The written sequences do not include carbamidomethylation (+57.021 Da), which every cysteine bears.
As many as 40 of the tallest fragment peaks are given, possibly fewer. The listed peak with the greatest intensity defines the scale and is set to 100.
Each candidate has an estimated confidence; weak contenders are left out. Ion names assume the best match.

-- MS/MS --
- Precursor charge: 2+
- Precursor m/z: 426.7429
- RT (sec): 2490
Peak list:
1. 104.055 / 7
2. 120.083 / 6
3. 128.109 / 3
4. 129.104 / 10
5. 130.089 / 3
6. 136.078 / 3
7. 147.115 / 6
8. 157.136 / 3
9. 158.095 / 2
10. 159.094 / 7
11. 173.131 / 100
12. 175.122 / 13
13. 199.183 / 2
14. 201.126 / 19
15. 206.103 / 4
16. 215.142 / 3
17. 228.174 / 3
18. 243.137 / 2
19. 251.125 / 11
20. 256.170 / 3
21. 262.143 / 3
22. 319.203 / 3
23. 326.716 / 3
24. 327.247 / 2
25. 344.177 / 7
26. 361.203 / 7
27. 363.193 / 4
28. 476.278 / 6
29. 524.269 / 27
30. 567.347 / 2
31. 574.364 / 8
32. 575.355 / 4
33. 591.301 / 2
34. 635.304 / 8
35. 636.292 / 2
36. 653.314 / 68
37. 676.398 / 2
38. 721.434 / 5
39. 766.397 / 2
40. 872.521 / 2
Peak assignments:
ion	m/z
y1	147.115
y3	319.203
y6	574.364
y7	721.434
y1-NH3	130.089
y2-NH3	201.126
a2	251.125
M immonium	104.055
F immonium	120.083
Suggested sequence: MFGVVTAK
Confidence in the match: likely, 65%
Lower-ranked matches: -
Precursor neutral mass: 851.471 Da

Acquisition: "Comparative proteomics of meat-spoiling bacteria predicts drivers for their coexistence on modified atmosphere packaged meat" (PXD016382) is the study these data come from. Sample conditions: material: bacterial cells; medium: meat simulation medium; time: exponential growth phase. Enzyme: trypsin. Tandem mass spectra were obtained on Q Exactive HF-X by means of HCD fragmentation.